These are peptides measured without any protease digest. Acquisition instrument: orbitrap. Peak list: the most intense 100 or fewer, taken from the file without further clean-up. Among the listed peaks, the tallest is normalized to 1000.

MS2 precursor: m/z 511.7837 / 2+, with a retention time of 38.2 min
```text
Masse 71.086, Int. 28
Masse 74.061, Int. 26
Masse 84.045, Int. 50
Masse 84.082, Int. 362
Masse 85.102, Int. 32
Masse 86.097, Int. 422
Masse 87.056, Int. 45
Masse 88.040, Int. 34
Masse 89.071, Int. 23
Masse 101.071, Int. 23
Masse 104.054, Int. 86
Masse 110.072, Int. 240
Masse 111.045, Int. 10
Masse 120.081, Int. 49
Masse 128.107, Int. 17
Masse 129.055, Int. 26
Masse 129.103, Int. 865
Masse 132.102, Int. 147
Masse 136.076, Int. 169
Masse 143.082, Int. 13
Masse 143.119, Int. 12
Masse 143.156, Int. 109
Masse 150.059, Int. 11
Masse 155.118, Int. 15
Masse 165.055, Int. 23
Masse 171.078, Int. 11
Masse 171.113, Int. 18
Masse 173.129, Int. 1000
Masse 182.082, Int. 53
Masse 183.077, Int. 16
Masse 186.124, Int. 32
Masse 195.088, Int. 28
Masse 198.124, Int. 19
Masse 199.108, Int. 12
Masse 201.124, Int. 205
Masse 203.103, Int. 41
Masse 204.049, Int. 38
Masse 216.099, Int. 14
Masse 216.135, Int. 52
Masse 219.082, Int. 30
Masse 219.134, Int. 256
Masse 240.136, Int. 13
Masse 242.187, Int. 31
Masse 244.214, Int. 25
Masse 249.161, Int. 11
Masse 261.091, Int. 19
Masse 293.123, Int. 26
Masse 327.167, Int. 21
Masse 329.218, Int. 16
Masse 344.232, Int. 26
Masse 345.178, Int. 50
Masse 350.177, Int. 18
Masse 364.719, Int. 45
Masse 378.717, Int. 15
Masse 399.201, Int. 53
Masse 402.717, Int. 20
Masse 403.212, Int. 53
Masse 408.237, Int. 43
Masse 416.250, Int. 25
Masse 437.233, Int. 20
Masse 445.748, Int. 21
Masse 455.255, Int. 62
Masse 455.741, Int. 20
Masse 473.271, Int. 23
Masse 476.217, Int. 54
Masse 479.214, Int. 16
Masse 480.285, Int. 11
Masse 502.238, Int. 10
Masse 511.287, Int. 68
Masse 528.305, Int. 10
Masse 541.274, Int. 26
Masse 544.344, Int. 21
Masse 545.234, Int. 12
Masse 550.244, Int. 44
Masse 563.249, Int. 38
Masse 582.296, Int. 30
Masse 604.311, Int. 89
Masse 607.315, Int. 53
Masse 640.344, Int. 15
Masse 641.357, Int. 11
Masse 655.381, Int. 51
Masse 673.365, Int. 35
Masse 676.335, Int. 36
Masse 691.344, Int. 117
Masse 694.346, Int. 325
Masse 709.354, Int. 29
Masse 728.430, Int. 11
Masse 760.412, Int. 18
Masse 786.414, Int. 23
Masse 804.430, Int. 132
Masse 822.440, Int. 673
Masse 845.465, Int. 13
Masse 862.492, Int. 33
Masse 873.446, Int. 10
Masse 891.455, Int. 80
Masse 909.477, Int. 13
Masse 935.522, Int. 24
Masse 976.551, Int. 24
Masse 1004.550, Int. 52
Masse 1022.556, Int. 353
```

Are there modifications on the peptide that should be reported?
No, none.

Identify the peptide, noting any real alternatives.
1) SLKSKEMSL | 0.99

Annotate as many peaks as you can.
a2 = 173.129; y7 = 822.440; immonium L/I = 86.097; immonium K-NH3 = 84.082; parent = 1022.556; y6 = 694.346; y2 = 219.134; b2 = 201.124; y1 = 132.102; b7 = 804.430; immonium M = 104.054; b8 = 891.455; internal SKEM = 476.217; y7-NH3²⁺ = 403.212; y5 = 607.315; internal KS = 216.135; b6-H2O = 655.381; internal SKE = 345.178; immonium E-H2O = 84.045; y6-H2O = 676.335; internal LK = 242.187; internal MS = 219.082; internal KSK = 344.232; b4 = 416.250; y8 = 935.522; internal KSKE = 473.271; b7-H2O = 786.414; b5 = 544.344; internal SKE-H2O = 327.167; b7²⁺ = 402.717; b8-H2O²⁺ = 437.233; internal KS-H2O = 198.124; internal EM = 261.091; y3 = 350.177; y4 = 479.214; b3 = 329.218; b8-H2O = 873.446

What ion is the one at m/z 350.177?
mz=350.177; ion=y3; description=the last 3 residues (MSL), charge 1+